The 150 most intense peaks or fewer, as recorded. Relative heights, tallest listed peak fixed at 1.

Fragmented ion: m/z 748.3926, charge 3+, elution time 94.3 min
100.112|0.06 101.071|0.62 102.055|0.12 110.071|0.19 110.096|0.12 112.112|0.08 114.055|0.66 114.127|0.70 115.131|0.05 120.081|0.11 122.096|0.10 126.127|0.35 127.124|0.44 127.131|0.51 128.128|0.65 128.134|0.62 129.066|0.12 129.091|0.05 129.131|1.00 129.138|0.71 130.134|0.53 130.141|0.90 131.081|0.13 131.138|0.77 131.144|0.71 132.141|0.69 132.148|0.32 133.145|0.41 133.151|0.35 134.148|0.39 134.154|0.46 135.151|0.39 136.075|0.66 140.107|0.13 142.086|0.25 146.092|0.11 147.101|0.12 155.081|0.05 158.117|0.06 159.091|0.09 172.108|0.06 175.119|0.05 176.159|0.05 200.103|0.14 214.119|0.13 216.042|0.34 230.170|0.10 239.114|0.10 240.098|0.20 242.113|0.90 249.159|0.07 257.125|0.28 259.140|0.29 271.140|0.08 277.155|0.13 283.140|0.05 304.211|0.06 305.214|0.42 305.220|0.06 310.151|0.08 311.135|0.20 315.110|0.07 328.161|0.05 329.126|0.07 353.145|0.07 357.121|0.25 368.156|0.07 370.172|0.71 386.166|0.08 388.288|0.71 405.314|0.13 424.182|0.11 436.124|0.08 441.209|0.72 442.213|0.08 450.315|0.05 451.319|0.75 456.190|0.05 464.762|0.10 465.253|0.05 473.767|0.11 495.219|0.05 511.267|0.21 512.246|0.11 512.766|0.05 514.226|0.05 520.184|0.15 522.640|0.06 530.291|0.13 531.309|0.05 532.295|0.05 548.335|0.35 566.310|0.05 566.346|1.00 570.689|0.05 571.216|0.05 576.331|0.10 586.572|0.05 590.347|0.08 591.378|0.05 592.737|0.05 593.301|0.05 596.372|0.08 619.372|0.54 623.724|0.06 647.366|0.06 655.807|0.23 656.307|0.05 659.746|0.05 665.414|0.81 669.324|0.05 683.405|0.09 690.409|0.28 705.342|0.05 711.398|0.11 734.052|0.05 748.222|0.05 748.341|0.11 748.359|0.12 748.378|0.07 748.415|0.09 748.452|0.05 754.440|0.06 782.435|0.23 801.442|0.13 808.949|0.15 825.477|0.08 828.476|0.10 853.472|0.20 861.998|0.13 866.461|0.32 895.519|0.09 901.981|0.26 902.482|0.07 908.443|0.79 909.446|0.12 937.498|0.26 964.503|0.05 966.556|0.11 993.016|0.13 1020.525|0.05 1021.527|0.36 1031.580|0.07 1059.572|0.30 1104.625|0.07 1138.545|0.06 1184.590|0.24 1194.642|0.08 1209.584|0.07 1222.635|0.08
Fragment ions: 451.319 [y(1)]; 566.346 [y(2)]; 665.414 [y(3)]; 908.443 [y(4)]; 1021.527 [y(5)]; 511.267 [y(5)++]; 1184.590 [y(6)]; 808.949 [y(7)++]; 866.461 [y(8)++]; 901.981 [y(9)++]; 937.498 [y(10)++]; 114.055 [b(1)]; 242.113 [b(2)]; 370.172 [b(3)]; 441.209 [b(4)]; 512.246 [b(5)]; 1059.572 [b(7)]; 530.291 [b(7)++]; 1222.635 [b(8)]; 548.335 [y(2)-H2O]; 993.016 [y(11)-NH3++]; 353.145 [b(3)-NH3]; 424.182 [b(4)-NH3]; 495.219 [b(5)-NH3]; 214.119 [a(2)]; 1031.580 [a(7)]; 1194.642 [a(8)]; 172.108 [internal QA-CO]; 200.103 [internal QA]; 249.159 [internal YL-CO]; 257.125 [internal QQ]; 271.140 [internal QAA]; 277.155 [internal YL]; 328.161 [internal QQA]; 329.126 [internal LY[Phospho]-CO]; 357.121 [internal LY[Phospho]]; 386.166 [internal QAAD]; 456.190 [internal LY[Phospho]V]; 520.184 [internal YLY[Phospho]]; 571.216 [internal LY[Phospho]VD]; 596.372 [internal K[TMTpro]Y]; 619.372 [internal ADK[TMTpro]]; 690.409 [internal AADK[TMTpro]]; 711.398 [internal DK[TMTpro]Y]; 782.435 [internal ADK[TMTpro]Y]; 101.071 [Imm-Q]; 136.075 [Imm-Y]; 216.042 [Imm-Y(ph)]; 305.214 [intact tag]; 126.127 [reporter]; 127.124 [reporter]; 127.131 [reporter]; 128.128 [reporter]; 128.134 [reporter]; 129.131 [reporter]; 129.138 [reporter]; 130.134 [reporter]; 130.141 [reporter]; 131.138 [reporter]; 131.144 [reporter]; 132.141 [reporter]; 132.148 [reporter]; 133.145 [reporter]; 133.151 [reporter]; 134.148 [reporter]; 134.154 [reporter]; 135.151 [reporter]; 442.213 [b(4) M+1]; 902.482 [y(9)++ M+1]; 909.446 [y(4) M+1]
First choice: [Acetyl]-AQQAADK[TMTpro]YLY[Phospho]VDK[TMTpro] - high
Molecular formula: C86[13C]14H158N19[15N]4O32P; Calculated monoisotopic mass: 2242.1532 Da; Error: +1.2 ppm; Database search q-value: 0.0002

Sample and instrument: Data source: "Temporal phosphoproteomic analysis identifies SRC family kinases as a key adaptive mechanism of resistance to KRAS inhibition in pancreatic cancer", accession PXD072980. Taxon: Homo sapiens. The peptides come from proteins digested with trypsin. Note that the data were acquired on Orbitrap Exploris 480 with HCD fragmentation.